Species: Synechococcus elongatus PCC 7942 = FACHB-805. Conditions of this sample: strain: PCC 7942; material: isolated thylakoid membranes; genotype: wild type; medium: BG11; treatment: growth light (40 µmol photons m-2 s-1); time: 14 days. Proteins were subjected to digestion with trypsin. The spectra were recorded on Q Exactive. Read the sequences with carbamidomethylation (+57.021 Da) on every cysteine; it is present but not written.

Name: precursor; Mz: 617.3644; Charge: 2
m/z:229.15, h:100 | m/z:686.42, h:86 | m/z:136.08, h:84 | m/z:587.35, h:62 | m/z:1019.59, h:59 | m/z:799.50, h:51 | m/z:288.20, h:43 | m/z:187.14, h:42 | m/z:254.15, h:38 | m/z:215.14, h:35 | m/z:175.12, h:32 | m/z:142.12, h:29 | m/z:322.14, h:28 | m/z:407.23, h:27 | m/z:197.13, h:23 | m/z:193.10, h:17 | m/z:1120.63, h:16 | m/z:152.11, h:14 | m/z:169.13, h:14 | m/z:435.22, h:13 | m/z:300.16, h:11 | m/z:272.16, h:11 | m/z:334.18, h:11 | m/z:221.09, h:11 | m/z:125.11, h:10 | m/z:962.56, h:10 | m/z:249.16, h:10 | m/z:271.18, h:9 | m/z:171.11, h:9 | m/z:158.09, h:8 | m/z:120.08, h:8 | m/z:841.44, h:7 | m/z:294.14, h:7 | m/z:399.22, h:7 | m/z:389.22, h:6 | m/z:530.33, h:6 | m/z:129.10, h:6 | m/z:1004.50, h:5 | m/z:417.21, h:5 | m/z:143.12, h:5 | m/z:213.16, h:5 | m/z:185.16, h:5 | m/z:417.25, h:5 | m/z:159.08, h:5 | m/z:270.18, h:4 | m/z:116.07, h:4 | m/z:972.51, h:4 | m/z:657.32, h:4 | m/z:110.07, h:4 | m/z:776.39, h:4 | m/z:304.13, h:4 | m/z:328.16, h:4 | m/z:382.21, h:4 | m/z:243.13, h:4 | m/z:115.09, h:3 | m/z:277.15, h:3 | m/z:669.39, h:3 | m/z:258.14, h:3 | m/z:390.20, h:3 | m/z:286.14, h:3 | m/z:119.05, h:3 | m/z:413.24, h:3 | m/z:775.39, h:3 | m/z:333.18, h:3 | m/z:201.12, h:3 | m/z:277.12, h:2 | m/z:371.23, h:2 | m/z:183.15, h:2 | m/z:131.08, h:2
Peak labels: 686.42: y6 | 136.08: Y immonium | 587.35: y5 | 1019.59: y9 | 799.50: y7 | 288.20: y2 | 187.14: a2 | 254.15: b3-H2O | 215.14: b2 | 175.12: y1 | 322.14: internal TGY | 407.23: a4 | 197.13: b2-H2O | 193.10: internal GY-CO | 1120.63: y10 | 435.22: b4 | 300.16: internal GLE | 272.16: b3 | 334.18: internal GYI | 221.09: internal GY | 962.56: y8 | 249.16: internal YI-CO | 271.18: y2-NH3 | 171.11: internal GL | 158.09: y1-NH3 | 399.22: internal VGLE | 530.33: y4 | 417.21: b4-H2O | 143.12: internal GL-CO | 213.16: internal IV | 185.16: internal IV-CO | 417.25: y3 | 159.08: internal TG | 270.18: internal IVG | 304.13: internal TGY-H2O | 243.13: internal LE | 277.15: internal YI | 669.39: y6-NH3 | 413.24: internal GLEI | 131.08: internal TG-CO
Best candidate: LTGYIVGLEIR (almost certain, 99%)
Molecular formula: C57H96N14O16
Cleavages seen: 10 of 10
Observed mass: 1232.714 Da
Peptide ends: one end was not made by the enzyme